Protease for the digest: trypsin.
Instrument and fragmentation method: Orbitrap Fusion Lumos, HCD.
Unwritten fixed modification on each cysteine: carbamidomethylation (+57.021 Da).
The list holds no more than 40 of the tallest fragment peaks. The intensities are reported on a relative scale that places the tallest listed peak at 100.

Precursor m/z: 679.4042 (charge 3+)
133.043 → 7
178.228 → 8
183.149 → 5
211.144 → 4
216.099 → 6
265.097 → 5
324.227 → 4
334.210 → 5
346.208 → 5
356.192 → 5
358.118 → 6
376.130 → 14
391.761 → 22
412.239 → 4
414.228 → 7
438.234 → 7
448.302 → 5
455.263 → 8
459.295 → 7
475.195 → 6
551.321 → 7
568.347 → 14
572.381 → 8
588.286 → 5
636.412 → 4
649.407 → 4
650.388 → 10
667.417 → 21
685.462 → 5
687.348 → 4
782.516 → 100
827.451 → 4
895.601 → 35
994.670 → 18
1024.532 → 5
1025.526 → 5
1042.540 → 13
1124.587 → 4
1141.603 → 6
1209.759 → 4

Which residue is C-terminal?
Lysine [K].

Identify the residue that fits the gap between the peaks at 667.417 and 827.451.
Observed difference: 160.034. Matching residue: cysteine (C) with carbamidomethylation. Residue mass: 160.031.

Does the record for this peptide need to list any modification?
No modifications to list.

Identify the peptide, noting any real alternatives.
QNLVLVCSQVLPLLLQAK (0.99)

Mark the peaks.
782.52 [y(7)] | 895.60 [y(8)] | 391.76 [y(7)++] | 667.42 [b(6)] | 994.67 [y(9)] | 376.13 [int CSQ] | 568.35 [b(5)] | 1042.54 [b(9)] | 650.39 [b(6)-NH3] | 572.38 [y(5)] | 455.26 [b(4)] | 459.30 [y(4)] | 133.04 [imm(C(cam))] | 438.23 [b(4)-NH3] | 551.32 [b(5)-NH3] | 1141.60 [b(10)] | 475.20 [int VCSQ] | 358.12 [int CSQ-H2O] | 216.10 [int SQ] | 1025.53 [b(9)-H2O 13C] | 356.19 [b(3)] | 1024.53 [b(9)-H2O] | 346.21 [y(3)] | 183.15 [int LP-CO] | 685.46 [y(6)] | 448.30 [y(8)++] | 1209.76 [y(11)] | 827.45 [b(7)] | 636.41 [int PLLLQA] | 649.41 [b(6)-H2O] | 324.23 [int LPL] | 211.14 [int LP] | 1124.59 [b(10)-NH3]

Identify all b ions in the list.
b3, b4, b5, b6, b7, b9 and b10.

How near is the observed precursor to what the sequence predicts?
The m/z should be 679.4027 in theory, so the error is +2.2 ppm.

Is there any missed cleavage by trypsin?
None present.